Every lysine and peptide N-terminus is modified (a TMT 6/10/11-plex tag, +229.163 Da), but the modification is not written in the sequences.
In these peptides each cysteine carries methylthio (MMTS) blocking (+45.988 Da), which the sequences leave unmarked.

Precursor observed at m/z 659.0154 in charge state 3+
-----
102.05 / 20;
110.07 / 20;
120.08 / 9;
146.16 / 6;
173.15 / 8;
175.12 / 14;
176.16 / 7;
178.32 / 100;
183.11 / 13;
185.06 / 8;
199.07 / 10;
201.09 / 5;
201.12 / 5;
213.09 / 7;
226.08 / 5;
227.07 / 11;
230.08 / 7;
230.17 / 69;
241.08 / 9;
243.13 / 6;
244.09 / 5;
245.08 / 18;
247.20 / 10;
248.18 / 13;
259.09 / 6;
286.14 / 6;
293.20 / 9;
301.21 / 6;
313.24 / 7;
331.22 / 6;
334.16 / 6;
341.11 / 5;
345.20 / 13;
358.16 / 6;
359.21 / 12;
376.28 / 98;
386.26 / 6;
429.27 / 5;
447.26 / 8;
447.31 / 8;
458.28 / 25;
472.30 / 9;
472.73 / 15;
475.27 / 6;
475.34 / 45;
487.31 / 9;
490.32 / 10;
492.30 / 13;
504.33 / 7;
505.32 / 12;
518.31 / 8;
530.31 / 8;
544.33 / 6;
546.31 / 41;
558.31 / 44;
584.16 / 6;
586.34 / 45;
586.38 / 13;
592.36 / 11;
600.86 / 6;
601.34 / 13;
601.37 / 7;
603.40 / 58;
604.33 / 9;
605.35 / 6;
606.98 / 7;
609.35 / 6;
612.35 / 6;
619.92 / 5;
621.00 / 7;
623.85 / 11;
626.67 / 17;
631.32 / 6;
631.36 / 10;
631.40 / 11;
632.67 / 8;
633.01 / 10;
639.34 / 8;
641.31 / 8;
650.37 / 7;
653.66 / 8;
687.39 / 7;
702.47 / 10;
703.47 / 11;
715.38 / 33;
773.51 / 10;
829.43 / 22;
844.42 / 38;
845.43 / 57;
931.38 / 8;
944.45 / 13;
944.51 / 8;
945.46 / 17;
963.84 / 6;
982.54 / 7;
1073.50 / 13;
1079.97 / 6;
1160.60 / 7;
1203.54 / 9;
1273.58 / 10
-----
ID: DIQENDEEAVQVK
Match probability: 0.99
Close rivals: n/a
Mods: only the fixed ones | Formula: C78[13C]8H141N19[15N]2O31 | Calculated mass: 1974.0311 Da | Precursor mass error: -3.4 ppm | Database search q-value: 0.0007 | Source protein: 26S proteasome non-ATPase regulatory subunit 11 (Psmd11, Q8BG32) | Taxon: Mus musculus | Observed mass: 1974.024 Da | Order taken from the database: none
Peak identities: 102.05 immonium E | 230.17 intact tag | 345.20 b1 | 376.28 y1 | 458.28 b2 | 475.34 y2 | 586.34 b3 | 586.38 y3-NH3 | 603.40 y3 | 687.39 a4 | 702.47 y4 | 715.38 b4 | 773.51 y5 | 829.43 b5 | 944.45 b6 | 1073.50 b7 | 1273.58 b9

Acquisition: Organism: Mus musculus. The study asks how the natural compound Corylin delays aging in mice, using proteome, phosphoproteome and lysine acetylome profiling of quadriceps, kidney and liver from male and female mice. Young, aged, and aged Corylin-treated mice are compared, with samples multiplexed by TMT 10-plex labeling alongside a pooled reference channel. These runs are the phosphoproteome part. Recorded for this sample: strain: C57BL/6J; material: quadriceps muscle; extract: TiO2 phosphopeptide enrichment (acetyl-lysine flow-through); sex: male; mixed groups: young, aged, aged + Corylin, pooled reference. Proteins were proteolysed with trypsin. MS/MS acquired on Orbitrap Fusion Lumos.